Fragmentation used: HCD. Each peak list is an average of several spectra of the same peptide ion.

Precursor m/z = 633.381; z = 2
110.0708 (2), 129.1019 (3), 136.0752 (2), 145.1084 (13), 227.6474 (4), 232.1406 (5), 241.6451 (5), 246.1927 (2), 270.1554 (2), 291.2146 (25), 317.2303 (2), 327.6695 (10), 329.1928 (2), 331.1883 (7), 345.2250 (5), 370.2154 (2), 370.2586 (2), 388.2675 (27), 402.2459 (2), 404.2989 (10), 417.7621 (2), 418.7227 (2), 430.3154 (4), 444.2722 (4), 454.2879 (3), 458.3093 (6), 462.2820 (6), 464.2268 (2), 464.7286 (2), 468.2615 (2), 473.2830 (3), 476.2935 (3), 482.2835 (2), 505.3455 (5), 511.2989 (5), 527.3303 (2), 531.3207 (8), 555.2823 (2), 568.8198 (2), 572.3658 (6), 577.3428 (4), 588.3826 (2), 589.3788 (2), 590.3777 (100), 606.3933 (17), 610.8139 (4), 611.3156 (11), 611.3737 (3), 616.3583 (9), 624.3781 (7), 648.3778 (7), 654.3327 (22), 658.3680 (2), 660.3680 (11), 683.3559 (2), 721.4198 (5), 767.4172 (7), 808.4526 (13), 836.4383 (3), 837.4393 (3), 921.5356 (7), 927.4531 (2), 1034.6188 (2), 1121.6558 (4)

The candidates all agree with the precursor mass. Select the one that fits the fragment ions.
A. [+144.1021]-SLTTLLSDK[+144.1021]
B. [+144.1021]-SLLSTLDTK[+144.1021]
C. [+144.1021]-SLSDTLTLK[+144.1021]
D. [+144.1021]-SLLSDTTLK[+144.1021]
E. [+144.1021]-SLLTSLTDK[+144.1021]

The peptide is [+144.1021]-SLLSDTTLK[+144.1021] (D).

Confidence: secure
Annotated peaks:
  291.21 y1
  606.39 y4
  145.11 cleaved tag
  808.45 y6
  660.37 b5
  404.30 y2
  624.38 precursor-H2O++
  921.54 y7
  458.31 b3
  505.35 y3
  345.23 b2
  232.14 b1
  721.42 y5
  430.32 a3
  527.33 b4-H2O
  1034.62 y8
  317.23 a2
  588.38 y4-H2O